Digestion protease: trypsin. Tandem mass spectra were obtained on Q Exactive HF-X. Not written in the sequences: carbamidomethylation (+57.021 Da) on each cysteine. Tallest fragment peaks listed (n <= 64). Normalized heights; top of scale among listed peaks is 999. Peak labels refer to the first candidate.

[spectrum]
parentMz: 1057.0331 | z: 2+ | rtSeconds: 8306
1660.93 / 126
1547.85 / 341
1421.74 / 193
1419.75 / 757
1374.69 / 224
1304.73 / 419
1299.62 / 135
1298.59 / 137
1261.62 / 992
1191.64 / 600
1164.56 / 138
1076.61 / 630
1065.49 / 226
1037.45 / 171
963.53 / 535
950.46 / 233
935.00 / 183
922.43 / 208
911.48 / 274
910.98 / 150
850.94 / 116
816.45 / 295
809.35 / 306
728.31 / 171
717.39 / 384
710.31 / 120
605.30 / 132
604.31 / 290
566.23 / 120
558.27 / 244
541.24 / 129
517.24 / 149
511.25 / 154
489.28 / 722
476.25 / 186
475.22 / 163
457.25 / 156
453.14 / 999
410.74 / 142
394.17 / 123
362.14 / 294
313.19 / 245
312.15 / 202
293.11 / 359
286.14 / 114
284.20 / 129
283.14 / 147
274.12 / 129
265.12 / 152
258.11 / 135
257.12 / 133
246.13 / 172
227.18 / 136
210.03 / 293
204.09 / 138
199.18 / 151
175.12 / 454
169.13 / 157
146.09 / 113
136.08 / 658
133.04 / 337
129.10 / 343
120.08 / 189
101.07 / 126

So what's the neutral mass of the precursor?
2112.052 Da, i.e. (m/z − 1.00728) × 2.

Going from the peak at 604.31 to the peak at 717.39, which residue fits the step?
Observed difference: 113.08. Matching residue: leucine or isoleucine (L/I). Residue mass: 113.08.

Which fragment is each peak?
120.08 = imm F, 133.04 = imm C(cam), 136.08 = imm Y, 175.12 = y1, 246.13 = int(CL-CO), 265.12 = a2, 274.12 = int(CL), 293.11 = b2, 453.14 = b3, 489.28 = y4, 517.24 = int(CLKD), 566.23 = b4, 604.31 = y5, 717.39 = y6, 809.35 = b6, 816.45 = y7, 910.98 = y15++, 911.48 = y15++ iso1, 922.43 = b7, 963.53 = y8, 1037.45 = b8, 1076.61 = y9, 1191.64 = y10, 1304.73 = y11, 1419.75 = y12, 1547.85 = y13, 1660.93 = y14

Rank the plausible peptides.
YECLKDLDLFVLDNSIR, probability 99%

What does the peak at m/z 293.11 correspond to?
The peak at m/z 293.11 is assigned to b2, which represents the first 2 residues (YE), charge 1+.

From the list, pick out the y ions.
y1, y4, y5, y6, y7, y8, y9, y10, y11, y12, y13, y14 and y15.

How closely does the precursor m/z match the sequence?
The m/z should be 1057.0353 in theory, so the error is -2.1 ppm.